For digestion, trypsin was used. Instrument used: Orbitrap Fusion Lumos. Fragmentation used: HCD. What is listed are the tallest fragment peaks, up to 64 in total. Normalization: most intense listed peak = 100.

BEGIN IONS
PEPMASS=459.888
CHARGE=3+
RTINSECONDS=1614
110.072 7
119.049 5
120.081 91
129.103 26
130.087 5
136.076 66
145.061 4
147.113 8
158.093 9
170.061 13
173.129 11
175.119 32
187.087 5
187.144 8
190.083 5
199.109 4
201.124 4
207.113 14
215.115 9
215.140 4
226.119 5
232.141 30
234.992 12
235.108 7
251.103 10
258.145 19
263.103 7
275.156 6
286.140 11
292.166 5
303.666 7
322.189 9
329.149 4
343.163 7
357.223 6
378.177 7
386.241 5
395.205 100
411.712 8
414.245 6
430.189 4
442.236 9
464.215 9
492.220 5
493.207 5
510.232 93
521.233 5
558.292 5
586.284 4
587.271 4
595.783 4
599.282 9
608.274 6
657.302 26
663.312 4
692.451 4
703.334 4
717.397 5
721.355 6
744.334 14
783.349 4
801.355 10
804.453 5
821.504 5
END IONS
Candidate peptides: {"YKD[+57.0215]IGSFDYGR": "55%", "[+57.0215]-YKDIGSFDYGR": "35%"}
The doubt is over which residue is modified.
Neutral mass: 1376.642 Da
Ion assignments (first sequence):
imm. F	120.081
imm. Y	136.076
int(GS)	145.061
y1-NH3	158.093
y1	175.119
int(SF-CO)	207.113
y2-NH3	215.115
y2	232.141
int(SF)	235.108
int(IGS)	258.145
int(FD)	263.103
int(D[+57.0215]I)	286.140
b2	292.166
int(D[+57.0215]IG)	343.163
y3-NH3	378.177
y3	395.205
b3	464.215
y4-H2O	492.220
y4-NH3	493.207
y4	510.232
y10-NH3 2+	599.282
y5	657.302
b6	721.355
y6	744.334
y7-H2O	783.349
y7	801.355